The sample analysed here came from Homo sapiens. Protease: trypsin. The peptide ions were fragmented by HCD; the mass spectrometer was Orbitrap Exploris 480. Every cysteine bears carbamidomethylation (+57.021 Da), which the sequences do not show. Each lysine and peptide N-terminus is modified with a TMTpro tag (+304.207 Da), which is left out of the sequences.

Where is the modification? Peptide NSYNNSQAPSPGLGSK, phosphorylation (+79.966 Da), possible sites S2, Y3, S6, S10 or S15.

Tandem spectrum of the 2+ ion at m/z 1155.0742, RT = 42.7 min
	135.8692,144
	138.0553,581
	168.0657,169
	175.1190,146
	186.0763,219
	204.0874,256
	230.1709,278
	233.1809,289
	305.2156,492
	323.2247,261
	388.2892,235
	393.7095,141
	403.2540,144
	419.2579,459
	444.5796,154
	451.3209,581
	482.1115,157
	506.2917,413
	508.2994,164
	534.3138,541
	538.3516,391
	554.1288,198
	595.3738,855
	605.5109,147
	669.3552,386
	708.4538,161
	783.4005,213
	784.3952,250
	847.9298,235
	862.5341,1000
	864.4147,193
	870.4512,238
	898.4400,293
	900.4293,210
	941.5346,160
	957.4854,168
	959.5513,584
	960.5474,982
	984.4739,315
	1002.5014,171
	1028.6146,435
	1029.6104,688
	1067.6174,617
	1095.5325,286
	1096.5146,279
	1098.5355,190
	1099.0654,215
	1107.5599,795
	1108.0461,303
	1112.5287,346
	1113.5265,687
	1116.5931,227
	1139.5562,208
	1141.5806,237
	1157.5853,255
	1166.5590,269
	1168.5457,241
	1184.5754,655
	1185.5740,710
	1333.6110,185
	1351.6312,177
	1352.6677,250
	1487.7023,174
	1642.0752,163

It is on S10, making the peptide NSYNNSQAPS[Phospho]PGLGSK. Modification at S10 explains b6 at 984.4739 and b7 at 1112.5287; modification at S6 does not. The assignment to S10 agrees with y2 at 538.3516, y3 at 595.3738 and y6 at 862.5341, while the assignment to S15 does not. S10 fits b3 at 669.3552, b6 at 984.4739 and b7 at 1112.5287; the alternative, Y3, fails to.

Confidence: high, 99%
Fragment assignments:
* 862.5341 = y6
* 595.3738 = y3
* 451.3209 = y1
* 305.2156 = intact tag
* 419.2579 = b1
* 1028.6146 = y8-H3PO4
* 506.2917 = b2
* 538.3516 = y2
* 669.3552 = b3
* 1112.5287 = b7
* 984.4739 = b6
* 783.4005 = b4
* 708.4538 = y4